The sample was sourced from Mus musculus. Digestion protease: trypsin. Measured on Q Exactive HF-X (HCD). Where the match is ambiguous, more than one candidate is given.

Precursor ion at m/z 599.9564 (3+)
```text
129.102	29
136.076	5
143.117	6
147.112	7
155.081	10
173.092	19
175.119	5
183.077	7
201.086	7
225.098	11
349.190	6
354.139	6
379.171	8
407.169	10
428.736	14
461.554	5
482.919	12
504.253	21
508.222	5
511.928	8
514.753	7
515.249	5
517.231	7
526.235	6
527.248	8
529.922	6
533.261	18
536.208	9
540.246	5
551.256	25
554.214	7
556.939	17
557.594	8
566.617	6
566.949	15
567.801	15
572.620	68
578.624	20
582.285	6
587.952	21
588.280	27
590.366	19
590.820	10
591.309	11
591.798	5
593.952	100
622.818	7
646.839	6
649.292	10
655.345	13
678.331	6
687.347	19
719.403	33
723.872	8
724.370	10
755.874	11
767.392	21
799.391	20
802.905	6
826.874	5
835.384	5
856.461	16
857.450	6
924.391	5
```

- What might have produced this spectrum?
  EASHELM(+15.99)QHELRSSK
Reliability: very strong
Next best: none in contention

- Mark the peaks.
  y1 at 147.11; y5 at 590.37; y6 at 719.40; y7 at 856.46; y7(2+) at 428.74; y10(2+) at 622.82; y11(2+) at 687.35; y12(2+) at 755.87; y12(3+) at 504.25; y13(2+) at 799.39; y13(3+) at 533.26; y14(3+) at 556.94; b2 at 201.09; b5 at 554.21; y1-H2O at 129.10; y10-CH4SO(2+) at 590.82; y11-CH4SO(2+) at 655.35; y11-H2O(2+) at 678.33; y12-CH4SO(2+) at 723.87; y13-CH4SO(2+) at 767.39; b2-H2O at 183.08; b4-H2O at 407.17; b5-H2O at 536.21; b6-H2O at 649.29; b8-H2O at 924.39; a2 at 173.09; p-CH4SO(3+) at 578.62; p-H2O(3+) at 593.95; int. SHE at 354.14; y12-CH4SO(2+) iso1 at 724.37